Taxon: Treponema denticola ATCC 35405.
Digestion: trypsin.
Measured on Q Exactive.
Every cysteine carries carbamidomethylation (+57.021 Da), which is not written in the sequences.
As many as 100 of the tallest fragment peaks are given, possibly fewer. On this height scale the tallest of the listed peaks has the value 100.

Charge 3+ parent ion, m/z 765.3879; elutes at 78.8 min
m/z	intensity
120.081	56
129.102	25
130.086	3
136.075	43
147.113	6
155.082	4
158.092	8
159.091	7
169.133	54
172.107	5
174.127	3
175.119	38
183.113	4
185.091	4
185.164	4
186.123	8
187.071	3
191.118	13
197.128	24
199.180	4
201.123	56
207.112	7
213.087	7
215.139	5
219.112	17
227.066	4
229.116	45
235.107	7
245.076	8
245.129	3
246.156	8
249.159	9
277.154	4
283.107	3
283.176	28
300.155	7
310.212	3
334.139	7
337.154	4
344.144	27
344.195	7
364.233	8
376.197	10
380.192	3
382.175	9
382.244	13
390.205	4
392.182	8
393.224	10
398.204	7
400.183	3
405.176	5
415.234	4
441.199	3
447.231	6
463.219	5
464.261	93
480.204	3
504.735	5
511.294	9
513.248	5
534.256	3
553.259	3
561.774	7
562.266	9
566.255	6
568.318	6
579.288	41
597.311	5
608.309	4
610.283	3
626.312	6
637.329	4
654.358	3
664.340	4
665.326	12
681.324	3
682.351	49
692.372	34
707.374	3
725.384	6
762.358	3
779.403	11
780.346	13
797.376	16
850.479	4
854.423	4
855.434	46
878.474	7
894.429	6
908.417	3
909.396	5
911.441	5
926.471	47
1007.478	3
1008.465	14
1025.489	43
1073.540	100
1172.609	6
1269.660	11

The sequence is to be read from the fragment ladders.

With a charge of 3+, the precursor at m/z 765.3879 amounts to 2293.142 Da as a neutral molecule.

Reading the y ions from the C-terminus, with water plus a proton (19.018) as the start:
y1 175.119: +156.101 = R
y2 246.156: +71.037 = A
y3 393.224: +147.068 = F
y4 464.261: +71.037 = A
y5 579.288: +115.027 = D
y6 692.372: +113.084 = L/I
y7 855.434: +163.062 = Y
y8 926.471: +71.037 = A
y9 1073.540: +147.069 = F
y10 1172.609: +99.069 = V
y11 1269.660: +97.051 = P
From the last y ion to the intact peptide (MH+): 1024.49 = a stretch of undetermined residues

The b series is read from the N-terminus and starts from a proton (1.007):
b2 229.116: +228.109 = a gap consistent with D + L/I, or E + V, or M + P
b3 344.144: +115.028 = D
b4 441.199: +97.055 = P
b6 626.312: +185.113 = a gap consistent with G + K
b7 725.384: +99.072 = V
b8 854.423: +129.039 = E
b9 911.441: +57.018 = G
b10 1025.489: +114.048 = N

These steps get as far as [228.109 Da]DP[185.113 Da]VEGNPVFAYLDAFAR, leaving the gaps open. Read L as L or I.

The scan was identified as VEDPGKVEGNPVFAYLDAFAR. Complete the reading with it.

228.109: VE, 228.111 by calculation
185.113: GK, 185.116 by calculation
Peptide mass: 2293.138 Da (calculated).

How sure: firm
Assigned peaks:
immonium F 120.081
immonium Y 136.075
int. PG 155.082
y1-NH3 158.092
int. PV-CO 169.133
y1 175.119
int. DP-CO 185.091
int. GK 186.123
int. EG 187.071
int. FA-CO 191.118
int. PV 197.128
a2 201.123
int. AY-CO 207.112
int. DP 213.087
int. FA 219.112
int. ED-H2O 227.066
b2 229.116
int. AY 235.107
int. ED 245.076
y2 246.156
int. YL-CO 249.159
int. YL 277.154
int. PGK 283.176
int. LDA 300.155
int. DAF 334.139
b3 344.144
int. PVF 344.195
y3-NH3 376.197
int. FAY 382.175
int. PGKV 382.244
int. YLD 392.182
y3 393.224
int. DPGK 398.204
int. VEGN 400.183
int. DAFA 405.176
int. PVFA 415.234
b4 441.199
y4-NH3 447.231
int. AYLD 463.219
y4 464.261
b5-H2O 480.204
b10-NH3^2+ 504.735
b10^2+ 513.248
b11-NH3^2+ 553.259
b11^2+ 561.774
y5-NH3 562.266
y5 579.288
b6 626.312
y6 692.372
b7-H2O 707.374
b7 725.384
b8 854.423
y7 855.434
b9 911.441
y8 926.471
b10-H2O 1007.478
b10-NH3 1008.465
b10 1025.489
y9 1073.540
y10 1172.609
y11 1269.660